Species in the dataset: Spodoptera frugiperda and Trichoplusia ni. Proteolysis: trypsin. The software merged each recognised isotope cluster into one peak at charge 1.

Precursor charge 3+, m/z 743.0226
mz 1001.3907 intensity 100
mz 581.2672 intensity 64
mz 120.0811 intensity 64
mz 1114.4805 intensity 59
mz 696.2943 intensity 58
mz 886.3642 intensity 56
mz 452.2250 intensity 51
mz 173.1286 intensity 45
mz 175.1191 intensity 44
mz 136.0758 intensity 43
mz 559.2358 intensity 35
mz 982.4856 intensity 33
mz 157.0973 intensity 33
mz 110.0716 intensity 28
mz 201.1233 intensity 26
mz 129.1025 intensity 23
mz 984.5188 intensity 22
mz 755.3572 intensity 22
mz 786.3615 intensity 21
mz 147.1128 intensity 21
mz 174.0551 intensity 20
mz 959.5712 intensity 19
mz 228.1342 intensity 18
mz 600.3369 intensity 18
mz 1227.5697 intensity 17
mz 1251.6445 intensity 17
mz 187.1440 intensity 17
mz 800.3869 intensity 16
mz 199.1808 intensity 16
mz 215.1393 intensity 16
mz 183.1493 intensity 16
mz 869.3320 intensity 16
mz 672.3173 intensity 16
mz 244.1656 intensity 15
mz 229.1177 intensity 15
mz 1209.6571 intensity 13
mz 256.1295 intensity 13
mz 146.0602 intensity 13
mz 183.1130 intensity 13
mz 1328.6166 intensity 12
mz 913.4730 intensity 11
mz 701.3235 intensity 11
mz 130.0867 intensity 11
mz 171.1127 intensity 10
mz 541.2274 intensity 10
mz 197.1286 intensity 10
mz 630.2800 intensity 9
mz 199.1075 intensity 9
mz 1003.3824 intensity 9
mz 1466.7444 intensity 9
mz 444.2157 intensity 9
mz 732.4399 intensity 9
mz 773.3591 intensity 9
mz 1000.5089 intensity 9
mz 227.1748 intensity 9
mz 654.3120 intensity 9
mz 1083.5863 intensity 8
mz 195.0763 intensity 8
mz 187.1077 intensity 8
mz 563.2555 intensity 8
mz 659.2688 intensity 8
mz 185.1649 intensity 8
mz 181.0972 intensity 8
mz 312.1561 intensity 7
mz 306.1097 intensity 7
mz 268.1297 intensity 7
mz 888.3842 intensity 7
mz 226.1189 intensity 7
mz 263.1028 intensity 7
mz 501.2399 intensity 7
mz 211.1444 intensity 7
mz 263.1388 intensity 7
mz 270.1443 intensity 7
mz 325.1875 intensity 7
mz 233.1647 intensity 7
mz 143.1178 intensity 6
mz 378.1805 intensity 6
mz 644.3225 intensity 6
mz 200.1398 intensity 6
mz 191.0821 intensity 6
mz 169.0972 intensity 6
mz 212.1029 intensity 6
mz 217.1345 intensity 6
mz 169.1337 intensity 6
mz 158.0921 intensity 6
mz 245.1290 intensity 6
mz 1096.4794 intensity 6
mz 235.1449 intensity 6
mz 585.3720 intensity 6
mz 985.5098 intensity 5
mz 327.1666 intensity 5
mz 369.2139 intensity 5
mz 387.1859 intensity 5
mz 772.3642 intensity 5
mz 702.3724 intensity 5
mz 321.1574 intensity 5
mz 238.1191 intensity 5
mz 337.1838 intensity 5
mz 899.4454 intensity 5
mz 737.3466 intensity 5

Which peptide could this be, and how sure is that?
VGAPTSGTDITLLDW[Trp->Kynurenin]DEGGYR 90%

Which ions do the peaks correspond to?
| m/z | ion |
|---|---|
| 129.10 | a2 |
| 136.08 | imm Y |
| 157.10 | b2 |
| 158.09 | y1-NH3 |
| 169.10 | int(AP) |
| 171.11 | int(PT-CO) |
| 175.12 | y1 |
| 181.10 | int(PT-H2O) |
| 187.14 | int(IT-CO) |
| 197.13 | int(IT-H2O) |
| 199.11 | int(PT) |
| 199.18 | int(LL-CO) |
| 200.14 | a3 |
| 201.12 | int(DI-CO) |
| 215.14 | int(IT) |
| 226.12 | int(GAP) |
| 227.17 | int(LL) |
| 228.13 | b3 |
| 229.12 | int(DI) |
| 270.14 | int(APT) |
| 306.11 | int(DW[Trp->Kynurenin]) |
| 321.16 | y2-NH3 |
| 325.19 | b4 |
| 327.17 | int(GAPT) |
| 378.18 | y3-NH3 |
| 387.19 | int(GTDI) |
| 452.23 | y4 |
| 559.24 | int(PTSGTD) |
| 563.26 | y5-H2O |
| 581.27 | y5 |
| 696.29 | y6 |
| 737.35 | precursor-NH3+++ |
| 786.36 | b9 |
| 886.36 | y7 |
| 899.45 | b10 |
| 982.49 | b11-H2O |
| 1001.39 | y8 |
| 1096.48 | y9-H2O |
| 1114.48 | y9 |
| 1227.57 | y10 |
| 1328.62 | y11 |

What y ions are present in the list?
y1, y4, y5, y6, y7, y8, y9, y10 and y11.